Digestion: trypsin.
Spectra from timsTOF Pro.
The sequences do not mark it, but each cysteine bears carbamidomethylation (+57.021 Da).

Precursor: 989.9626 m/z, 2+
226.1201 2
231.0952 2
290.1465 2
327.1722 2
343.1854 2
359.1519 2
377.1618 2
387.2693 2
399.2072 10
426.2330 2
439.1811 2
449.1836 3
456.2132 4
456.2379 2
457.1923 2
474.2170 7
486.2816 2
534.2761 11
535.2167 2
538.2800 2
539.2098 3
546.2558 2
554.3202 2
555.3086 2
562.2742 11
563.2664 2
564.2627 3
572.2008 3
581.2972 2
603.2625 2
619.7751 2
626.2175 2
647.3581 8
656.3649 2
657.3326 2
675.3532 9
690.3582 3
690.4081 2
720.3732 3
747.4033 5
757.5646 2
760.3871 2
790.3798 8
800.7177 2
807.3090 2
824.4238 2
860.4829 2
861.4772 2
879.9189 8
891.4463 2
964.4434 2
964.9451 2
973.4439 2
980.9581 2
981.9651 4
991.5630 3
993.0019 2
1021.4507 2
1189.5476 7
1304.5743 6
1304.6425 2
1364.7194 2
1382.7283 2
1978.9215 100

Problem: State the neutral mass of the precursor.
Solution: Result 1977.911 Da; calc: (m/z − 1.00728) × 2.

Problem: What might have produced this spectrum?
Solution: YGPMIIDPAGEDPVAYDR (confidence 0.99)

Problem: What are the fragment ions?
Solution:
226.1201	internal-PAG
290.1465	y2+
399.2072	internal-GPMI
449.1836	b4+
534.2761	a5+
546.2558	internal-PVAYD
562.2742	b5+
647.3581	a6+
657.3326	b6-H2O+
675.3532	b6+
720.3732	y6+
790.3798	b7+
879.9189	y16++
964.4434	y8+
980.9581	prec-H2O++
1021.4507	y9+
1189.5476	y11+
1304.5743	y12+
1978.9215	prec+

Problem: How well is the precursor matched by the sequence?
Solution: Using the theoretical m/z of 989.9644, one obtains an error of -1.8 ppm.

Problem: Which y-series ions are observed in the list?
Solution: y2, y6, y8, y9, y11, y12 and y16.